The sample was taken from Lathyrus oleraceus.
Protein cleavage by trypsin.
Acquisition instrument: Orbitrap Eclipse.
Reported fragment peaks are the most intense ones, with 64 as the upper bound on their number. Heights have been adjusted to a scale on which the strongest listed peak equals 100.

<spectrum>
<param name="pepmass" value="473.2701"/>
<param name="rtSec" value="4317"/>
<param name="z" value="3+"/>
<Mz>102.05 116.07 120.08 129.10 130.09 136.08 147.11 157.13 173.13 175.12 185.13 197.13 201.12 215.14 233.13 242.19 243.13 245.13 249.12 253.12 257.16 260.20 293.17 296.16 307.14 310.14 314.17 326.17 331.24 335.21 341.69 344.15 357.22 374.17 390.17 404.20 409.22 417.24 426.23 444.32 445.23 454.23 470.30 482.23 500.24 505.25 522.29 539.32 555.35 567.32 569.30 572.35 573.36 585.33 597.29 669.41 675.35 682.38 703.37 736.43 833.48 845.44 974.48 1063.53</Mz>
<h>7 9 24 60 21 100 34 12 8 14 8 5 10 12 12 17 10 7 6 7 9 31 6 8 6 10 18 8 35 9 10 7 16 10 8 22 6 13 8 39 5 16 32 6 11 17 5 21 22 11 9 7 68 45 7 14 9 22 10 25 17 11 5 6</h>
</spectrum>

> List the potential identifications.
IKLDDPYEIALK, 99%

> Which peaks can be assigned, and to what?
| m/z | ion |
|---|---|
| 147.11 | y1 +K |
| 260.20 | y2 +L |
| 331.24 | y3 +A |
| 444.32 | y4 +I |
| 573.36 | y5 +E |
| 736.43 | y6 +Y |
| 833.48 | y7 +P |
| 417.24 | y7++ |
| 1063.53 | y9 +DD |
| 242.19 | b2 +IK |
| 470.30 | b4 +LD |
| 585.33 | b5 +D |
| 293.17 | b5++ |
| 682.38 | b6 +P |
| 341.69 | b6++ |
| 845.44 | b7 +Y |
| 974.48 | b8 +E |
| 129.10 | y1-H2O |
| 130.09 | y1-NH3 |
| 555.35 | y5-H2O |
| 567.32 | b5-H2O |
| 157.13 | internal IA-CO |
| 185.13 | internal IA |
| 215.14 | internal EI-CO |
| 243.13 | internal EI |
| 296.16 | internal EIA-H2O |
| 314.17 | internal EIA |
| 344.15 | internal LDD |
| 390.17 | internal PYE |
| 102.05 | E immonium |
| 136.08 | Y immonium |

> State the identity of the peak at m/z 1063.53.
The ion at m/z 1063.53 is y9, corresponding to the last 9 residues (DDPYEIALK), charge 1+.

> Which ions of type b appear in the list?
b2, b4, b5, b6, b7 and b8.

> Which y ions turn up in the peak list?
y1, y2, y3, y4, y5, y6, y7 and y9.

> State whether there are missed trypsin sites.
Missed sites: 1, after K2.